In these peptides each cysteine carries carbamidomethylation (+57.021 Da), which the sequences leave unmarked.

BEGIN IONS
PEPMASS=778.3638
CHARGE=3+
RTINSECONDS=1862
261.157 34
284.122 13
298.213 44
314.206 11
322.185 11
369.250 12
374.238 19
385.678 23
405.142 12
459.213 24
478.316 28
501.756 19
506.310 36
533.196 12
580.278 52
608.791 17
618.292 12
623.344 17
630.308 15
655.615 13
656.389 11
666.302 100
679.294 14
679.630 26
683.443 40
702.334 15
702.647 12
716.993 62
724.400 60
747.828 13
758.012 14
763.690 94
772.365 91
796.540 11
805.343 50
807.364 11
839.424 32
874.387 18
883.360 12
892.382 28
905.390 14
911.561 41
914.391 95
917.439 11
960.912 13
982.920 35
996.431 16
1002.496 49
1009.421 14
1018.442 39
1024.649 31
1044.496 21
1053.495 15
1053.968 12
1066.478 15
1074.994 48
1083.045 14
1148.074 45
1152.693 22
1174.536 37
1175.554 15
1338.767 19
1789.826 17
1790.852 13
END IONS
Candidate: AILAHPEFIEGDYDTSFLTR and a calcium ion in place of two protons (+37.947 Da), position not fixed by the fragments (prob. 0.90)
Measured neutral mass: 2332.070 Da
Fragment annotation: 623.344: y_5; 724.400: y_6; 839.424: y_7; 1002.496: y_8; 501.756: y_8(2+); 1174.536: y_10; 914.391: y_15(2+); 982.920: y_16(2+); 1018.442: y_17(2+); 679.294: y_17(3+); 1074.994: y_18(2+); 716.993: y_18(3+); 298.213: b_3; 369.250: b_4; 506.310: b_5; 385.678: b_7(2+); 459.213: b_8(2+); 580.278: b_10(2+); 608.791: b_11(2+); 666.302: b_12(2+); 747.828: b_13(2+); 805.343: b_14(2+); 905.390: y_15-H2O(2+); 1009.421: y_17-H2O(2+); 1066.478: y_18-NH3(2+); 478.316: a_5; 772.365: precursor-H2O(3+); 322.185: LAH internal; 679.630: y_17(3+) M+1

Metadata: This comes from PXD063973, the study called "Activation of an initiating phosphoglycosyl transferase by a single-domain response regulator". The material is from Myxococcus xanthus DK 1622. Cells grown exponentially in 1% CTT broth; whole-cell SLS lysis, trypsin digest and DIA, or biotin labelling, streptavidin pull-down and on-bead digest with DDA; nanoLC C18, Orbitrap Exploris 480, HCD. Sample conditions: strain: DK1622 background; material: cells. enzyme=trypsin. MS2 spectra: HCD, acquired on Orbitrap Exploris 480.